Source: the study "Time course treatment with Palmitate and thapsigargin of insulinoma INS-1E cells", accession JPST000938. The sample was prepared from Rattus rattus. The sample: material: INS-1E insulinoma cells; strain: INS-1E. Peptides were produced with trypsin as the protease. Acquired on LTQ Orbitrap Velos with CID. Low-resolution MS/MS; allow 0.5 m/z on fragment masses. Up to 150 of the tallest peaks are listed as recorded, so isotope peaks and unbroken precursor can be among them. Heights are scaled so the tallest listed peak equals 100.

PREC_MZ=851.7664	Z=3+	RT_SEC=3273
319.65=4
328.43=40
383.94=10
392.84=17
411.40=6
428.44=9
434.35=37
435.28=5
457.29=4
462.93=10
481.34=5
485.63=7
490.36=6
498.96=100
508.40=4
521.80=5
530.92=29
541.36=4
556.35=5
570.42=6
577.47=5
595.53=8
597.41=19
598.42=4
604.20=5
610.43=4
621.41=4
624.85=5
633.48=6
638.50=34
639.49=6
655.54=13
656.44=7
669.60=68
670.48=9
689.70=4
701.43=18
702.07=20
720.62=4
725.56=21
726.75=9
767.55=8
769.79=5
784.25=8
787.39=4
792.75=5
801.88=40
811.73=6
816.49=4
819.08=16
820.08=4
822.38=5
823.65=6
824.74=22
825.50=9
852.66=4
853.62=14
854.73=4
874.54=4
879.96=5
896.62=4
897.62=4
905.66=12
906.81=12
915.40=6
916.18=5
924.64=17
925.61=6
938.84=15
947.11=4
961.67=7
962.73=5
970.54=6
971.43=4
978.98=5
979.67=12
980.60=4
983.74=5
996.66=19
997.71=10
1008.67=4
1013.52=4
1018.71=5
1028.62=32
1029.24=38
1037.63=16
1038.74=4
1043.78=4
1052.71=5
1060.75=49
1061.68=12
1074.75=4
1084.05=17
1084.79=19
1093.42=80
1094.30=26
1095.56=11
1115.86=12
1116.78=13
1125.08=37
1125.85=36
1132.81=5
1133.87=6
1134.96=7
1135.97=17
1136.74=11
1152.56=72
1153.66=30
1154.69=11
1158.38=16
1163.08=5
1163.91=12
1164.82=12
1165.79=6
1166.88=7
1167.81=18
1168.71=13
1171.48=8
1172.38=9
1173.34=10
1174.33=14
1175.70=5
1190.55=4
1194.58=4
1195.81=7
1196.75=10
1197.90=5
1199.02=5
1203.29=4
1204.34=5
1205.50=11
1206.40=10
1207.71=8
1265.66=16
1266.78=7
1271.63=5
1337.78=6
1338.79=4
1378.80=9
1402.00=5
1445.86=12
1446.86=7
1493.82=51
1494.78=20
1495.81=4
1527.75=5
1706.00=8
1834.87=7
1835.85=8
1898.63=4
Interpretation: (+304.21)-EYQQALDILDM(+15.99)EEPINRR (near certain, 99%)
Formula: C102[13C]7H177N30[15N]O37S; Share of listed intensity explained: 30%; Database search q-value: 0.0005; Protein: CDC16 cell division cycle 16 homolog (S. cerevisiae) (Cdc16, Q4V884); Observed mass: 2552.277 Da
Assignments:
328.43 → y5++
392.84 → y9+++ or y6++
434.35 → b1
435.28 → b1 iso1
530.92 → y8++
541.36 → y4-NH3
597.41 → b2
598.42 → b2 iso1
638.50 → y5-NH3
639.49 → y5-NH3 iso1
655.54 → y5
656.44 → y5 iso1
701.43 → y11++
725.56 → b3
726.75 → b3 iso1
767.55 → y6-NH3
924.64 → b5
925.61 → b5 iso1
1037.63 → b6
1038.74 → b6 iso1
1060.75 → y8 or y17++
1152.56 → b7
1153.66 → b7 iso1
1175.70 → y9
1265.66 → b8
1266.78 → b8 iso1
1378.80 → b9
1493.82 → b10
1494.78 → b10 iso1